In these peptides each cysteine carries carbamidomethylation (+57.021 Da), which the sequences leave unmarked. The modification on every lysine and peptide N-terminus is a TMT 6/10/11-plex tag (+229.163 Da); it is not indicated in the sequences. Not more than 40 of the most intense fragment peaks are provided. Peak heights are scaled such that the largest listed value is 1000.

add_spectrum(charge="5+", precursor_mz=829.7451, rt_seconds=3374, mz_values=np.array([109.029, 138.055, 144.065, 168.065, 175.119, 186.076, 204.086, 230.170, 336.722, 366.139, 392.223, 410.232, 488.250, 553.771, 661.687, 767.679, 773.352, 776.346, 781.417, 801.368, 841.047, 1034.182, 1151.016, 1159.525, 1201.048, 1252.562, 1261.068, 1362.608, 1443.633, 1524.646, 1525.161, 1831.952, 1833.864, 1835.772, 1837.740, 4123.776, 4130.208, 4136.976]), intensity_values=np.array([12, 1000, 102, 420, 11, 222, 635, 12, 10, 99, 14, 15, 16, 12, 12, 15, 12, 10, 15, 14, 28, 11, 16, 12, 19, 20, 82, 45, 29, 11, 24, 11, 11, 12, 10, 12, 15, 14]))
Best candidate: RHEEGHMLN[Glycan:HexNAc5Hex5]CTCFGQGR with an M+1 precursor (confidence 90%)
Mods: an N-glycan of composition HexNAc5Hex5 on N9 | Chemical formula: C161[13C]4H264N37[15N]O79S3 | Intensity explained: 91% | Cleavages seen: 4 of 16 | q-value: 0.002 | Protein match: Fibronectin (Fn1, P11276) | Protein positions: 534-550 | Taxon: Mus musculus | Order not shown by the fragments: R1-E4, G5-H6, L8-G16
Peak annotations: oxonium HexNAc fragment (138.06), oxonium HexNAc fragment (144.07), oxonium HexNAc-2H2O (168.07), y1 (175.12), oxonium HexNAc-H2O (186.08), oxonium HexNAc (204.09), cleaved tag (230.17), oxonium HexHexNAc (366.14), b6²⁺ (488.25), b7²⁺ (553.77), Y0³⁺ (773.35), b4 (781.42), Y1³⁺ (841.05), Y0²⁺ (1159.53), Y1²⁺ (1261.07), Y2²⁺ (1362.61), Y3²⁺ (1443.63), Y4²⁺ (1524.65)

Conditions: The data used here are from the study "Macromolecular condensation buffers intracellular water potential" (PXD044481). Taxonomy: Mus musculus. Experimental condition: material: primary lung fibroblasts; tmt channels: control, hypoosmotic, hyperosmotic, low temperature, high temperature (duplicates) mixed in one run. Digestion protease: trypsin. Fragmentation was carried out by HCD, with Q Exactive as the instrument.